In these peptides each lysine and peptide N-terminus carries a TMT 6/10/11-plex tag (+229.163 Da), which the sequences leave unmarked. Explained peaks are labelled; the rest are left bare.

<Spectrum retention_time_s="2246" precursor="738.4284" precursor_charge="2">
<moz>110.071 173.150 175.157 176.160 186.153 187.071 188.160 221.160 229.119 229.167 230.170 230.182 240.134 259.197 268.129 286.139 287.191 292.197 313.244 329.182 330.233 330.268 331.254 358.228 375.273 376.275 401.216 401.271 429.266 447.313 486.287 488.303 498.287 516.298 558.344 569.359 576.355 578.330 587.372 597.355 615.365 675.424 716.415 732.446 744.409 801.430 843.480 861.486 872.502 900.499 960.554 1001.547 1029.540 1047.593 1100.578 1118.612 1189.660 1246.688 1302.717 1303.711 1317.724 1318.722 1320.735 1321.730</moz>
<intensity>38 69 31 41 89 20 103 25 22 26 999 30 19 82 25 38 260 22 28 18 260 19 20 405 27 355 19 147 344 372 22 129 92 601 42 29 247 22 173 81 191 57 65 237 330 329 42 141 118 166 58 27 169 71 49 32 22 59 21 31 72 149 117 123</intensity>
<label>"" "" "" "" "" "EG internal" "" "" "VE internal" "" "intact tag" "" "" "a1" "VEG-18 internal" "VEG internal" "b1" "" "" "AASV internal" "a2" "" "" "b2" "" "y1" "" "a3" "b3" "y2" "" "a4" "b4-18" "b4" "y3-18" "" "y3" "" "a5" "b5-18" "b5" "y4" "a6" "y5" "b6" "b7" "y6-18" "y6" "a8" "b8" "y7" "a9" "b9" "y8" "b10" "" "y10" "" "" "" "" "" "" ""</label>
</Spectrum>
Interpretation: GAASVEGVEAK [very high, 99%]
Mass error: +1.7 ppm; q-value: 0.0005; Protein: NAD(P)H dehydrogenase (quinone) (KIW84_072770, A0A9D4VPG2); Species: Pisum sativum; Neutral mass: 1474.842 Da; Order not shown by the fragments: none

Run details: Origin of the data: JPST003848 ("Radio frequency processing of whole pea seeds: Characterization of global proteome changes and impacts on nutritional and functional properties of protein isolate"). The sample comes from Lathyrus oleraceus subsp. oleraceus. Conditions of this sample: material: seed protein isolate. Proteolytic enzyme: trypsin. Mass spectrometer: Q Exactive. Fragmentation method: HCD.